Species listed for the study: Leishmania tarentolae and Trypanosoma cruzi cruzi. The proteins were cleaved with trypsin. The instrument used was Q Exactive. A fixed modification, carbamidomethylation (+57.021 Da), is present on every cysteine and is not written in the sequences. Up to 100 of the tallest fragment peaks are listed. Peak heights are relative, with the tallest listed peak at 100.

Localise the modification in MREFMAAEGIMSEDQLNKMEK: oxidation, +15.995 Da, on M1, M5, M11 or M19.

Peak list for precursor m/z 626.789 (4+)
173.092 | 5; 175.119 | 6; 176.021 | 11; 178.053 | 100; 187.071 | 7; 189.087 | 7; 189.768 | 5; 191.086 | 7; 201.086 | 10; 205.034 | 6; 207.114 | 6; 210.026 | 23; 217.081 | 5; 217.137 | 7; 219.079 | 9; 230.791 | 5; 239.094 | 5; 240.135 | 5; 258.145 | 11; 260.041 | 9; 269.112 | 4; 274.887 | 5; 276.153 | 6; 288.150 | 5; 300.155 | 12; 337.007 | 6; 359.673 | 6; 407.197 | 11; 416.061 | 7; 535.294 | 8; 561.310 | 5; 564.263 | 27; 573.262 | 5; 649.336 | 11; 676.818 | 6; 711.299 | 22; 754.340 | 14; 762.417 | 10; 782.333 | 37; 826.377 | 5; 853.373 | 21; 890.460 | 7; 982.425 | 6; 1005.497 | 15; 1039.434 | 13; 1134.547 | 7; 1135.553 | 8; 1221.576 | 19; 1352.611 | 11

M5 accounts for b2 at 288.150 and b4 at 564.263, which M1 cannot do. The modification must be on M5, not on M11, to fit b5 at 711.299, b6 at 782.333 and b7 at 853.373. The fragment evidence, b5 at 711.299, b6 at 782.333 and b7 at 853.373, agrees with M5 but not with M19. Answer: M5 (MREFM[Oxidation]AAEGIMSEDQLNKMEK).

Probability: 0.98
Fragment annotation:
| m/z | ion |
|---|---|
| 276.153 | y2 |
| 407.197 | y3 |
| 535.294 | y4 |
| 649.336 | y5 |
| 762.417 | y6 |
| 890.460 | y7 |
| 1005.497 | y8 |
| 1134.547 | y9 |
| 1221.576 | y10 |
| 1352.611 | y11 |
| 676.818 | y11++ |
| 826.377 | y14++ |
| 288.150 | b2 |
| 564.263 | b4 |
| 711.299 | b5 |
| 782.333 | b6 |
| 853.373 | b7 |
| 982.425 | b8 |
| 1039.434 | b9 |
| 258.145 | y2-H2O |
| 754.340 | a6 |
| 173.092 | int(AE-CO) |
| 187.071 | int(EG) |
| 189.087 | int(SE-CO) |
| 191.086 | int(M[Oxidation]A-CO) |
| 201.086 | int(AE) |
| 217.081 | int(SE) |
| 219.079 | int(M[Oxidation]A) |
| 300.155 | int(EGI) |
| 1135.553 | y9 13C |